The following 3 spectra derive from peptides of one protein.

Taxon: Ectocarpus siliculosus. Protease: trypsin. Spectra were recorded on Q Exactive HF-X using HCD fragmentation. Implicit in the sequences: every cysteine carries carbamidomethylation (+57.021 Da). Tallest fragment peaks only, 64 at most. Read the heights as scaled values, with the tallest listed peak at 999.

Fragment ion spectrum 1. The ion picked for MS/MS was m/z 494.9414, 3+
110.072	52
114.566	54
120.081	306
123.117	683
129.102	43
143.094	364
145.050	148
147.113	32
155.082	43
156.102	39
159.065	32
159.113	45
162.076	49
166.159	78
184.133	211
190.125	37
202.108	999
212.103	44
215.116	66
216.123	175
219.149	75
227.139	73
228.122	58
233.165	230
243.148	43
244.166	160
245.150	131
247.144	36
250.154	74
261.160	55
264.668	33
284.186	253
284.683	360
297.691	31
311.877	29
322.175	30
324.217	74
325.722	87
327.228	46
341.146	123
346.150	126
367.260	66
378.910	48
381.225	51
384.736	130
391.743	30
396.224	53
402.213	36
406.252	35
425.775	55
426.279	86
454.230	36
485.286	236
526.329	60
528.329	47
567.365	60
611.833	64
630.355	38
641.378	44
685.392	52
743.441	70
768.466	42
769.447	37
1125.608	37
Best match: IFPGGEIQFLHPK
Assignment confidence: 99%
Fragment ions:
* 147.113 = y1
* 244.166 = y2
* 381.225 = y3
* 641.378 = y5
* 1125.608 = y10
* 611.833 = y11++
* 261.160 = b2
* 129.102 = y1-H2O
* 227.139 = y2-NH3
* 243.148 = b2-H2O
* 233.165 = a2
* 110.072 = immonium H
* 120.081 = immonium F

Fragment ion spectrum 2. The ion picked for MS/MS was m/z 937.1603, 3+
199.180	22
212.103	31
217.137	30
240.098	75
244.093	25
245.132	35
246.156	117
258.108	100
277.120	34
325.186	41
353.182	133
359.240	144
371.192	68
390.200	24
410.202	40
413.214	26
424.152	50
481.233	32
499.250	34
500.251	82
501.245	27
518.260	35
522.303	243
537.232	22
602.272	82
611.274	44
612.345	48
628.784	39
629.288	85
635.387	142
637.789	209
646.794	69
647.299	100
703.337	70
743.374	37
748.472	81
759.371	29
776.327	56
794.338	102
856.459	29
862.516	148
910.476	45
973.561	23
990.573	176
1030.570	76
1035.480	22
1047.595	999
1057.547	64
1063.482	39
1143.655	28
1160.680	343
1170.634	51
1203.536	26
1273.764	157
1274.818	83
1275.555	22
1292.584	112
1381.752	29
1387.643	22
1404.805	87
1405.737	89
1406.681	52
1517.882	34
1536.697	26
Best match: EQLFEM[Oxidation]PTAGTALMLLGQNLLYLAR
Assignment confidence: 99%
Fragment ions:
* 246.156 = y2
* 359.240 = y3
* 522.303 = y4
* 635.387 = y5
* 748.472 = y6
* 862.516 = y7
* 990.573 = y8
* 1047.595 = y9
* 1160.680 = y10
* 1273.764 = y11
* 1404.805 = y12
* 1517.882 = y13
* 258.108 = b2
* 371.192 = b3
* 518.260 = b4
* 647.299 = b5
* 794.338 = b6
* 1063.482 = b9
* 1292.584 = b12
* 1536.697 = b14
* 1030.570 = y9-NH3
* 1143.655 = y10-NH3
* 240.098 = b2-H2O
* 353.182 = b3-H2O
* 500.251 = b4-H2O
* 629.288 = b5-H2O
* 776.327 = b6-H2O
* 1203.536 = b11-H2O
* 1275.555 = b12-NH3
* 1035.480 = a9
* 217.137 = int LM-CO
* 245.132 = int LM
* 277.120 = int FE
* 390.200 = int LFE
* 413.214 = int LGQN
* 424.152 = int FEM[Oxidation]
* 499.250 = int PTAGTA

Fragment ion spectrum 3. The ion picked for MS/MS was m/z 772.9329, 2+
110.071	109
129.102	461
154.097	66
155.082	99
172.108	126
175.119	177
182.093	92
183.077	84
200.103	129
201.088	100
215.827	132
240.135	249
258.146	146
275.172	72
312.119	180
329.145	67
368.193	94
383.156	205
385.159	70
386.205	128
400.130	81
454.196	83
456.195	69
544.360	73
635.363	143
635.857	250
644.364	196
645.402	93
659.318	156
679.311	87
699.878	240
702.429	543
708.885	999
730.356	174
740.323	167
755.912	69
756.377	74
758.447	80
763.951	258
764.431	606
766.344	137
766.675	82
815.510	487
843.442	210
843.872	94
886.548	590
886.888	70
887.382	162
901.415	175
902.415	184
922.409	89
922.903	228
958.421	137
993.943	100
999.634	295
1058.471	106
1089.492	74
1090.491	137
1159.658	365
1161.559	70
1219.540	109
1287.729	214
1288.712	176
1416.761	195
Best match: KEQCLALGTQLRK
Assignment confidence: 99%
Fragment ions:
* 544.360 = y4
* 645.402 = y5
* 702.429 = y6
* 815.510 = y7
* 886.548 = y8
* 999.634 = y9
* 1159.658 = y10
* 1287.729 = y11
* 644.364 = y11++
* 1416.761 = y12
* 708.885 = y12++
* 258.146 = b2
* 386.205 = b3
* 659.318 = b5
* 730.356 = b6
* 843.442 = b7
* 699.878 = b12++
* 129.102 = y1-H2O
* 635.363 = y11-H2O++
* 635.857 = y11-NH3++
* 240.135 = b2-H2O
* 368.193 = b3-H2O
* 764.431 = prec-NH3++
Probable co-eluting peptide: QAEAAASGGGSAHESTPEGQEWR (3+, m/z 771.68): y1 175.119, b2 200.103, b3 329.145, b11 887.382, y7 901.415, b12 958.421, y9 1089.492

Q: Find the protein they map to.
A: Photosystem I reaction center subunit II (psaD, D1J785).

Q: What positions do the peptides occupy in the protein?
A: EQLFEMPTAGTALMLLGQNLLYLAR (38-62), KEQCLALGTQLRK (63-75), IFPGGEIQFLHPK (86-98).

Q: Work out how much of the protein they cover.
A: Together they cover 51 out of 132 residues (39%).